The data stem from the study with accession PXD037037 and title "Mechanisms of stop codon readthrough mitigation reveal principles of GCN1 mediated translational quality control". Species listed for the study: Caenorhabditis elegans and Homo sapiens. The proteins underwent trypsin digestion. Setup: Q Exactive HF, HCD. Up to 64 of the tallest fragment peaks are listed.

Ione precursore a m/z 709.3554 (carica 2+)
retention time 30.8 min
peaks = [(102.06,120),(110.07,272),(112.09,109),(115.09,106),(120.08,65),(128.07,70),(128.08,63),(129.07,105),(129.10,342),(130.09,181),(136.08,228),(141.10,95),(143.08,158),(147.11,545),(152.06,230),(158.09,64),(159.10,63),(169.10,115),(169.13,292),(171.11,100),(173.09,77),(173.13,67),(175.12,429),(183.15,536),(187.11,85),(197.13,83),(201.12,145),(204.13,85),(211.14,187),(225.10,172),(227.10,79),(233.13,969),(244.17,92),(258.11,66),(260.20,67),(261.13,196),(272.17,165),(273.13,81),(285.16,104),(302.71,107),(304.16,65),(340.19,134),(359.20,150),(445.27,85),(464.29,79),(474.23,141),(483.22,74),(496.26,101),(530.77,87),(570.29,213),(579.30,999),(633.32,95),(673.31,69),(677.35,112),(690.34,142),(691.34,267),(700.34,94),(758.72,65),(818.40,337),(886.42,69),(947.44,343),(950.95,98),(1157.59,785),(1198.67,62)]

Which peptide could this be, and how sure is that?
M[Oxidation]IPIEGAGHHSPR, secure

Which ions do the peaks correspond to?
579.30 = y11^2; 233.13 = a2; 1157.59 = y11; 183.15 = internal IP-CO; 175.12 = y1; 947.44 = y9; 818.40 = y8; 110.07 = imm(H); 570.29 = y11-H2O^2; 261.13 = b2; 211.14 = internal IP; 225.10 = internal HS; 272.17 = y2; 359.20 = y3; 690.34 = y6; 474.23 = y9^2; 340.19 = internal PIE; 102.06 = imm(E); 112.09 = imm(R-NH3); 129.07 = internal GA; 496.26 = y4; 633.32 = y5; 700.34 = parent-H2O^2; 530.77 = y10^2; 197.13 = b2-CH4SO; 673.31 = y6-NH3; 258.11 = internal EGA; 158.09 = y1-NH3

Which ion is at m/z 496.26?
m/z 496.26 is identified as y4, representing the last 4 residues (HSPR), charge 1+.